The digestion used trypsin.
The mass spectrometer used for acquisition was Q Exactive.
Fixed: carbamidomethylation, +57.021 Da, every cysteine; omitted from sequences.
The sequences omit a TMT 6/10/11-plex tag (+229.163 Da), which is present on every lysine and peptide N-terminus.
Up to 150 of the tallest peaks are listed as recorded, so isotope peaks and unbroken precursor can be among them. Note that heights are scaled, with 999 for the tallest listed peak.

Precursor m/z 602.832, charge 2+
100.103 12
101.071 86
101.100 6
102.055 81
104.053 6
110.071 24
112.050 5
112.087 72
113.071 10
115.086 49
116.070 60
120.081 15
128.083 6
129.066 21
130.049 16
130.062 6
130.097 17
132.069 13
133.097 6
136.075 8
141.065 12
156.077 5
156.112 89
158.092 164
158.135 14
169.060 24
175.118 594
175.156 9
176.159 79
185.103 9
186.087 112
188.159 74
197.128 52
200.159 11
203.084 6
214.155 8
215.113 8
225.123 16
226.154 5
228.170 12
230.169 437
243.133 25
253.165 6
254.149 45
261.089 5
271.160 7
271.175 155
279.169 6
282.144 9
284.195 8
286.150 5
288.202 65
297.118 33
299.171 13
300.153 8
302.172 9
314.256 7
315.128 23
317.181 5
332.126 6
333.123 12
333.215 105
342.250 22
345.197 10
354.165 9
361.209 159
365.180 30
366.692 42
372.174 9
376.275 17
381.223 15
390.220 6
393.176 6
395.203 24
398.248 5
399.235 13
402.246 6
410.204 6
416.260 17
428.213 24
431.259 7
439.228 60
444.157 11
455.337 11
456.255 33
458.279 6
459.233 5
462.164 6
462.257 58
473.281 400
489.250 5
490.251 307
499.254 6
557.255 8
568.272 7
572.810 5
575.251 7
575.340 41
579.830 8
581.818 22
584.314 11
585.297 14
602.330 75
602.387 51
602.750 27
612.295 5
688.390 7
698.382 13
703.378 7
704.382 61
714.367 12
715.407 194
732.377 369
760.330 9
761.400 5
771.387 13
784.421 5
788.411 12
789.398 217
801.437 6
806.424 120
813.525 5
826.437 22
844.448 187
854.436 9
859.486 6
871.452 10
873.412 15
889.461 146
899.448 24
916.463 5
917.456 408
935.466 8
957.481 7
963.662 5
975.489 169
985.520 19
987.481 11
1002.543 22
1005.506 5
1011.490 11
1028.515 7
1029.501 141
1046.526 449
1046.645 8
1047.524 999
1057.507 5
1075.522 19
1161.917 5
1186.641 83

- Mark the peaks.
  175.118 y1 | 288.202 y2 | 416.260 y3 | 473.281 y4 | 715.407 y6 | 844.448 y7 | 361.209 b1 | 490.251 b2 | 732.377 b4 | 789.398 b5 | 917.456 b6 | 158.092 y1-NH3 | 271.175 y2-NH3 | 398.248 y3-H2O | 399.235 y3-NH3 | 456.255 y4-NH3 | 584.314 y5-H2O | 585.297 y5-NH3 | 698.382 y6-NH3 | 826.437 y7-H2O | 714.367 b4-H2O | 771.387 b5-H2O | 899.448 b6-H2O | 333.215 a1 | 462.257 a2 | 575.340 a3 | 704.382 a4 | 761.400 a5 | 889.461 a6 | 186.087 int GQ | 225.123 int EL-H2O | 243.133 int EL | 282.144 int LEG-H2O | 297.118 int EGQ-H2O | 299.171 int GQI | 300.153 int LEG | 315.128 int EGQ | 354.165 int ELE-H2O | 372.174 int ELE | 428.213 int LEGQ | 101.071 imm Q | 102.055 imm E | 104.053 imm M | 112.087 imm R-NH3 | 230.169 intact tag

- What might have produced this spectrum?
    MELEGQIR (99%)

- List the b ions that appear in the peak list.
  b1, b2, b4, b5 and b6.

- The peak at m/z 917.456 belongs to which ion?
  That peak, m/z 917.456, is b6: the first 6 residues (MELEGQ), charge 1+.

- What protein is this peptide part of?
  CEP250 coiled coil domain-containing protein (NEMVEDRAFT_v1g165346, A7S1K9), residues 309 to 316.

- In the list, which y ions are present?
  y1, y2, y3, y4, y6 and y7.